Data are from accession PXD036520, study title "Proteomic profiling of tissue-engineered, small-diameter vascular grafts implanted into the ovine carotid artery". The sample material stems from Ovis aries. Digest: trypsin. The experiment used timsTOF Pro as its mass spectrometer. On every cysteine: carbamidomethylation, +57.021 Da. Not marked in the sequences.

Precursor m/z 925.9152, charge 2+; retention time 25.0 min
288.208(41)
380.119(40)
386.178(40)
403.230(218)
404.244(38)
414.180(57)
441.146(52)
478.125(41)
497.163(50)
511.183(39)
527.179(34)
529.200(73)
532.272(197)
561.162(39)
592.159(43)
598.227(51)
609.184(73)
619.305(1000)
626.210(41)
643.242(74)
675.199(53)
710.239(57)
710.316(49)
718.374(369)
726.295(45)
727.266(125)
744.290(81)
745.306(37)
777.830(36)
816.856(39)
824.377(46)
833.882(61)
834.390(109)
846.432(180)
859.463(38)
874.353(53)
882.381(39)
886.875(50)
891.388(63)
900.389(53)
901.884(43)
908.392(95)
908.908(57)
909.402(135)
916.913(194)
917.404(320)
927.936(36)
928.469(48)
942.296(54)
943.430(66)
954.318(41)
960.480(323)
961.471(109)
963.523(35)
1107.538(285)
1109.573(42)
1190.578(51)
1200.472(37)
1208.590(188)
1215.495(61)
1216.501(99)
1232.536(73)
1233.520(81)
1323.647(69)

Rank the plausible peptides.
1. ANNNDNTFNQVSEDLR [high]

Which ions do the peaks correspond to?
mz,ion
619.305,y5
718.374,y6
960.480,y8
917.404,parent-NH3^2
1107.538,y9
403.230,y3
532.272,y4
916.913,parent-H2O^2
1208.590,y10
846.432,y7
727.266,b7-NH3
744.290,b7
643.242,b6
529.200,b5
1232.536,b11
1215.495,b11-NH3
1190.578,y10-H2O
824.377,y14-H2O^2
626.210,b6-NH3

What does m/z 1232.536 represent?
Ion: b11. m/z: 1232.536. Corresponds to the first 11 residues (ANNNDNTFNQV), charge 1+.

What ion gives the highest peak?
mz=619.305; ion=y5; description=the last 5 residues (SEDLR), charge 1+